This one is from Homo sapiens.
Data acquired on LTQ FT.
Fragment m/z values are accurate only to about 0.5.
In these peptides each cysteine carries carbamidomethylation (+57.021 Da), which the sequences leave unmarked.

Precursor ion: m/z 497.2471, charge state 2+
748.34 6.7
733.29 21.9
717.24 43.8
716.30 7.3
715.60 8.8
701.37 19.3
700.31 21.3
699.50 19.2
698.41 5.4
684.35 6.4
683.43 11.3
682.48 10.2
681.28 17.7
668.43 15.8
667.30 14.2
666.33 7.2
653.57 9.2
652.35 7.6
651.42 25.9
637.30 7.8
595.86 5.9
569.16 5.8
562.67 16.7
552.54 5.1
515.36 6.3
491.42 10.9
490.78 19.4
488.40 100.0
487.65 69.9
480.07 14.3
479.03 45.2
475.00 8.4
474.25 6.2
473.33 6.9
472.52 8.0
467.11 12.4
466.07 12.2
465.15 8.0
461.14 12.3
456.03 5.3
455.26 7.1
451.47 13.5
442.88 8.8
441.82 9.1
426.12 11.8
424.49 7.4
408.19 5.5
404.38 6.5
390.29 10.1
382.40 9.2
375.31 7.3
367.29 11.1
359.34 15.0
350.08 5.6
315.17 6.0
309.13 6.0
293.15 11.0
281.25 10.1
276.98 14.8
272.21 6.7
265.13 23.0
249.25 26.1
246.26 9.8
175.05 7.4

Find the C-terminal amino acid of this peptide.
It is arginine (R).

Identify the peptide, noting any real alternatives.
  M[Oxidation]LMNELAR (confidence 98%)

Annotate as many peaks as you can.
{"175.05": "y1", "246.26": "y2", "359.34": "y3", "733.29": "y6", "367.29": "y6(2+)", "748.34": "b6"}